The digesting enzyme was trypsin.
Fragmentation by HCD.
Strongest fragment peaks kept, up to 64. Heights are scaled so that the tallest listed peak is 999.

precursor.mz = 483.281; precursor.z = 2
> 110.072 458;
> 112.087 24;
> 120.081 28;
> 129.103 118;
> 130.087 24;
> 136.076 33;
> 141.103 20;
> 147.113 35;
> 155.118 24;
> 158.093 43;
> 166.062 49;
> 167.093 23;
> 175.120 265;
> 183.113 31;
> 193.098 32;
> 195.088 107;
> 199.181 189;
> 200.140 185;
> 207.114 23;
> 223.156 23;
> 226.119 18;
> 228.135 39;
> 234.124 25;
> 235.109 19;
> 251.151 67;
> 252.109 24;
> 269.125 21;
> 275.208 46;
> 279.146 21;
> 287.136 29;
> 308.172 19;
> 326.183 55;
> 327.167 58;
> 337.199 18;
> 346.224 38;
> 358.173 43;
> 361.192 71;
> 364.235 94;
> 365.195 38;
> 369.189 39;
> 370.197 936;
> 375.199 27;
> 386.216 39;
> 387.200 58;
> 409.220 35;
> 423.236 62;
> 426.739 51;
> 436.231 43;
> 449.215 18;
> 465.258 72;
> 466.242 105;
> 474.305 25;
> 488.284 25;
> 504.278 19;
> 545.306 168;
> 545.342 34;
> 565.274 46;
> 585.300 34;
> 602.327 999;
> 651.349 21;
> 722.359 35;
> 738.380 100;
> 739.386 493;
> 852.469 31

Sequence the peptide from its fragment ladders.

Precursor m/z = 483.281, charge = 2+, neutral mass = 964.547 Da.

The y series is read from the C-terminus and starts from water plus a proton (19.018):
y1 175.120: +156.102 = R
y3 375.199: +200.079 = maybe A + E; order not shown
y4 488.284: +113.085 = L/I
y5 545.306: +57.022 = G
y6 602.327: +57.021 = G
y7 739.386: +137.059 = H
y8 852.469: +113.083 = L/I
From the end of the y ladder to the whole peptide (MH+): 113.09 = L/I

So far the sequence reads LLHGGL<200.079>R, with masses in place of the unread parts. L stands for leucine or isoleucine, which have the same mass.

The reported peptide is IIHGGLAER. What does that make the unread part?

Gap 200.079 -> AE (200.080)
Whole peptide: calculated 964.545 Da, measured 964.547.

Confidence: 99%
Explained peaks: H immonium 110.07; R-NH3 immonium 112.09; y1-NH3 158.09; int. HG-CO 167.09; y1 175.12; int. HG 195.09; a2 199.18; int. IH-CO 223.16; int. GGL 228.14; int. IH 251.15; int. HGG 252.11; y2-NH3 287.14; int. IHG 308.17; b3-H2O 346.22; y3-NH3 358.17; y7-H2O^2 361.19; b3 364.24; int. IHGG 365.20; y7^2 370.20; y3 375.20; y8^2 426.74; y4 488.28; y5 545.31; y6-NH3 585.30; y6 602.33; y7-NH3 722.36; y7 739.39; y8 852.47